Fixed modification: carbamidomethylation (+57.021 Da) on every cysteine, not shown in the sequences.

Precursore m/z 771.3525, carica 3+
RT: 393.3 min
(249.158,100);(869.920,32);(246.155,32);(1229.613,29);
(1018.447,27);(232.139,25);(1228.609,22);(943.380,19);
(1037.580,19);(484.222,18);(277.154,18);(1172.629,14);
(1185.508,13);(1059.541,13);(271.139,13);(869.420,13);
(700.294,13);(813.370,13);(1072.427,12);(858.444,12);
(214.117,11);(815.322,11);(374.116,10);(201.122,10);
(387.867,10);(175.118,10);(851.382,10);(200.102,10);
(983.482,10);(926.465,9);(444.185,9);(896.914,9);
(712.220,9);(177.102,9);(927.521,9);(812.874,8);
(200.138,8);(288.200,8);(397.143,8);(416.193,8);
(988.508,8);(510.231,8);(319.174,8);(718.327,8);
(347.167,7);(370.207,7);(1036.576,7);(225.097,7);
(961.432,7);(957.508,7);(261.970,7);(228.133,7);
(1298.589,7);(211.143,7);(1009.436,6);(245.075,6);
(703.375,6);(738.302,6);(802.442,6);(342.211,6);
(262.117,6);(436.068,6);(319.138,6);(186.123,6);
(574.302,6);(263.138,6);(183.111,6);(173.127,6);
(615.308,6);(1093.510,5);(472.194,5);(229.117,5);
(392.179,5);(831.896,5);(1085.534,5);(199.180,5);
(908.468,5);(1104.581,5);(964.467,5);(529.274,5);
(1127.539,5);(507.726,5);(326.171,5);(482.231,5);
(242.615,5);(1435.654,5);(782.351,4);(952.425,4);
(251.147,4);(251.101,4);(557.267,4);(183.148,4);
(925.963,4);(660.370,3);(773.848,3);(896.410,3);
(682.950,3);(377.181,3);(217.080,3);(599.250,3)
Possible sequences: {"YIDEEVQHLLEGADTDHDGR": 0.99}
Mods: none | Calculated mass: 2311.0353 Da | Intensity explained: 37% | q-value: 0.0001 | Source protein: Reticulocalbin-3 (TRIADDRAFT_37183, B3RNM3) | Residues the ladder does not order: Y1-I2, G12-A13
Peak annotations:
249.158	a2
1018.447	y18²⁺
232.139	y2
943.380	y9
484.222	y4
277.154	b2
1185.508	y11
700.294	y6
1072.427	y10
815.322	y7
374.116	internal-DEE
175.118	y1
718.327	y13²⁺
347.167	y3
1298.589	y12
1009.436	y18-H2O²⁺
472.194	y9²⁺
392.179	b3
831.896	y15²⁺
1127.539	b9
507.726	b8²⁺
242.615	y4²⁺
1435.654	y13
782.351	y14²⁺
952.425	y17-NH3²⁺
773.848	y14-NH3²⁺
896.410	y16²⁺
599.250	y5

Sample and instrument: The analysed material came from Trichoplax sp. H2. Conditions of this sample: material: whole animals. Protease: trypsin. The instrument was Q Exactive, and the fragmentation method was HCD.